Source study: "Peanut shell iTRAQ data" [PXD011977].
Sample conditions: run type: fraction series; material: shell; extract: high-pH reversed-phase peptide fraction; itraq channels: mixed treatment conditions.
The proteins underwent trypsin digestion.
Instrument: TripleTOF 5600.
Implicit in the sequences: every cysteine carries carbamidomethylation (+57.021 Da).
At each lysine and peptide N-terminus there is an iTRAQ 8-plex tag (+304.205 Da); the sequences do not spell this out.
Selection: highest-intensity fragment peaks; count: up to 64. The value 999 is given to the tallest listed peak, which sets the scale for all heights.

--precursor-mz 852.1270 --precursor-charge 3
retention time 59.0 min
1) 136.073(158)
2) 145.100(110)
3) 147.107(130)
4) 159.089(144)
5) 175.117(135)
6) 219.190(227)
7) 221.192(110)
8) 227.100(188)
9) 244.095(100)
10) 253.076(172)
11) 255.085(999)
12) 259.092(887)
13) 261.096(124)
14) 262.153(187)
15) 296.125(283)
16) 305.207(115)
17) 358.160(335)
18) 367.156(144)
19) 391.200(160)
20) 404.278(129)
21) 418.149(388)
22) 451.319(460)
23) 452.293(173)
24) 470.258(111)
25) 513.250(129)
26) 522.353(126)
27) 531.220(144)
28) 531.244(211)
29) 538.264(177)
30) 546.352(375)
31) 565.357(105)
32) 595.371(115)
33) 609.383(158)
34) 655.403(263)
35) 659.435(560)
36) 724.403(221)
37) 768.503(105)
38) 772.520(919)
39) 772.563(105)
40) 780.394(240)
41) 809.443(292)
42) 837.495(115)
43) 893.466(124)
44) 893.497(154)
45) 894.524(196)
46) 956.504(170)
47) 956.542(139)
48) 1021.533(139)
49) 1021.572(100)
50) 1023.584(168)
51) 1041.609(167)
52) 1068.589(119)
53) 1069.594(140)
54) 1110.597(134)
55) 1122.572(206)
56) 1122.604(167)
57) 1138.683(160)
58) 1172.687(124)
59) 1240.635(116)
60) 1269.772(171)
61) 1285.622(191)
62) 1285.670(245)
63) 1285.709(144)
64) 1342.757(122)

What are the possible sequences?
VAAILPESALYTQLLEFESR
Probability: 0.99
Alternative assignments: none close

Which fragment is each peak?
m/z 136.073: Imm-Y
m/z 175.117: y1
m/z 262.153: y2
m/z 391.200: y3
m/z 404.278: b1
m/z 538.264: y4
m/z 546.352: b3
m/z 659.435: b4
m/z 772.520: b5
m/z 780.394: y6
m/z 893.466: y7
m/z 1021.533: y8
m/z 1122.572: y9
m/z 1138.683: b9-H2O
m/z 1269.772: b10
m/z 1285.622: y10

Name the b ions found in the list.
b1, b3, b4, b5 and b10.

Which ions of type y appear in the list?
y1, y2, y3, y4, y6, y7, y8, y9 and y10.